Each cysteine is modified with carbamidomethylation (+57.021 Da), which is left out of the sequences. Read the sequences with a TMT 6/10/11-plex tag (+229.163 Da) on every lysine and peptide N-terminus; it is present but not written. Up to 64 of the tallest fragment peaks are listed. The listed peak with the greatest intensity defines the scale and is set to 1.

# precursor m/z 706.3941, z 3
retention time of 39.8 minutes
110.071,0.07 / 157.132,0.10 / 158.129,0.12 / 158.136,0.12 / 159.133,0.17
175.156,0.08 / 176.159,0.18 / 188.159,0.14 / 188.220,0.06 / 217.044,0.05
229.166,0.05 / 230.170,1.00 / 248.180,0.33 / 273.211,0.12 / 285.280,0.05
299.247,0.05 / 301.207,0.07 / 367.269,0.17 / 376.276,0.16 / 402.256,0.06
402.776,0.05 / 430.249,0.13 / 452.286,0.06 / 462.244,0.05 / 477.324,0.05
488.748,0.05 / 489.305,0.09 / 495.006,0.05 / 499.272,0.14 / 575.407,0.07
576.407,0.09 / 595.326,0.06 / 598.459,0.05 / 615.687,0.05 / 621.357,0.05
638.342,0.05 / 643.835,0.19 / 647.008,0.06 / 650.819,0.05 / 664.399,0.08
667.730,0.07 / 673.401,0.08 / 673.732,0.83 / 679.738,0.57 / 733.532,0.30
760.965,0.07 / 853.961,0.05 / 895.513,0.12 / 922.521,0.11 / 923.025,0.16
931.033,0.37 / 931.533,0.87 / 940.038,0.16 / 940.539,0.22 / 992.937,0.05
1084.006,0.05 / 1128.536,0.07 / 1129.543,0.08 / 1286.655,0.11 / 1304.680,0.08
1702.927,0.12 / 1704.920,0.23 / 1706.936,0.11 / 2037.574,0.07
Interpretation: AES[+79.9663]GKEEDKK
Estimated confidence: 99%
Runners-up: none found
Formula: C77[13C]16H158N17[15N]4O31P
Monoisotopic mass: 2116.1588 Da
Precursor mass error: +0.8 ppm
Matched intensity: 36%
Backbone bonds with an ion: 6 of 9
Protein's organism: Homo sapiens
Neutral mass: 2116.160 Da
Order not shown by the fragments: G4-E6, E7-D8
Labelled peaks:
230.170 → intact tag
273.211 → a1
301.207 → b1
367.269 → y2^2
376.276 → y1
402.256 → a2
430.249 → b2
489.305 → y4^2
499.272 → b3-H3PO4
643.835 → b8-H3PO4^2
673.732 → precursor-H3PO4^3
733.532 → y2
760.965 → y7^2
1286.655 → b8-H3PO4

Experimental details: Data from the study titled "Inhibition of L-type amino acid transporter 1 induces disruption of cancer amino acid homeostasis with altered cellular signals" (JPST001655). Biological source: Homo sapiens. Recorded for this sample: material: biliary tract cancer cells; strain: KKU-100; time: 30 min; extract: Fe(III)-IMAC phosphopeptide enrichment. Digested with trypsin. Measured on Q Exactive.